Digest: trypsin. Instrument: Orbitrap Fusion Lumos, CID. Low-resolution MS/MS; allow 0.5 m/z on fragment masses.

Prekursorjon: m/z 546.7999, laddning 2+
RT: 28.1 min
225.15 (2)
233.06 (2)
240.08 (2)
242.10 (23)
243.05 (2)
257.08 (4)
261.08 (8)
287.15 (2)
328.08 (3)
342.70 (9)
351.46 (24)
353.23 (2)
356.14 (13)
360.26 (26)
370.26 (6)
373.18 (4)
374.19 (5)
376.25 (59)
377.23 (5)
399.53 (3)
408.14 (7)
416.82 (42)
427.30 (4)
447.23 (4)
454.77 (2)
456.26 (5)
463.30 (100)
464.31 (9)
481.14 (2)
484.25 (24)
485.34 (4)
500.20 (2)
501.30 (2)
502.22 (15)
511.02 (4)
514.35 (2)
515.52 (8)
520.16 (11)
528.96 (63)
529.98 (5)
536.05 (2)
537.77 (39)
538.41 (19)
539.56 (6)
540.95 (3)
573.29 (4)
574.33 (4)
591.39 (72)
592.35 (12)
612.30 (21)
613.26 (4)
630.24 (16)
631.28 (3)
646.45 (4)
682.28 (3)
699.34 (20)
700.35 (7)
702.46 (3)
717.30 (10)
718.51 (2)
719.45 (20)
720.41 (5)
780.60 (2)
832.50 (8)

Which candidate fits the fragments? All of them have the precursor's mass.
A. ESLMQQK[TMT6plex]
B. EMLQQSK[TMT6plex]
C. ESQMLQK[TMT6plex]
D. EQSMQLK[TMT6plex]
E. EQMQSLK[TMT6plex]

Option B, EMLQQSK[TMT6plex].

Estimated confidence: 98%
Ions assigned:
y1 376.25
y2 463.30
y3 591.39
y4 719.45
y4^2+ 360.26
y5 832.50
y5^2+ 416.82
b2 261.08
b3 374.19
b4 502.22
b5 630.24
b6 717.30
y4-NH3 702.46
b3-H2O 356.14
b4-H2O 484.25
b5-H2O 612.30
b6-H2O 699.34
a2 233.06
p-H2O^2+ 537.77
y1 iso1 377.23
y2 iso1 464.31
y3 iso1 592.35
b5 iso1 631.28
y4 iso1 720.41